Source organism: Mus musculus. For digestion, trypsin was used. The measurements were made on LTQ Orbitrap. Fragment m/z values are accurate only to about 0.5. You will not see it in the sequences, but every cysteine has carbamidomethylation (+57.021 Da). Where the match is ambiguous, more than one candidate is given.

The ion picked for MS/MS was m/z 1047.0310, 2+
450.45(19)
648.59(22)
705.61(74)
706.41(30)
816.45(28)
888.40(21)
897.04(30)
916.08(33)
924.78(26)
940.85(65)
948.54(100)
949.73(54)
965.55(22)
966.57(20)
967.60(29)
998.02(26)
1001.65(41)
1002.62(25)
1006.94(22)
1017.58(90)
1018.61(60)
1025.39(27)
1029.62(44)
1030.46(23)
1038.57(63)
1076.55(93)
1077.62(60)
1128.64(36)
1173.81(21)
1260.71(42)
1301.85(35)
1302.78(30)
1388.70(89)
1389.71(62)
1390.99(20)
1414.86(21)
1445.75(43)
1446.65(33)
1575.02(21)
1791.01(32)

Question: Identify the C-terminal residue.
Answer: Lysine, written K.

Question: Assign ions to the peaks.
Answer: 450.45 [y4], 648.59 [y6 +PT], 705.61 [y7 +G], 1017.58 [y10 +PSQ], 1301.85 [y12 +RQ], 1414.86 [y13 +L], 1575.02 [y14 +C], 897.04 [y16 2+ +FA], 940.85 [y17 2+ +S], 948.54 [b8], 1076.55 [b9 +Q], 1173.81 [b10 +P], 1260.71 [b11 +S], 1388.70 [b12 +Q], 1445.75 [b13 +G], 1791.01 [b16 +PTF], 924.78 [b17 2+ +G], 816.45 [y8-NH3], 1128.64 [y11-NH3], 949.73 [b8 isotope], 1018.61 [y10 isotope], 1077.62 [b9 isotope], 1302.78 [y12 isotope], 1389.71 [b12 isotope], 1446.65 [b13 isotope]

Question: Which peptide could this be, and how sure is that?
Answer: VNSFACLRQPSQGPTFGVK
Reliability: high
Competing matches: none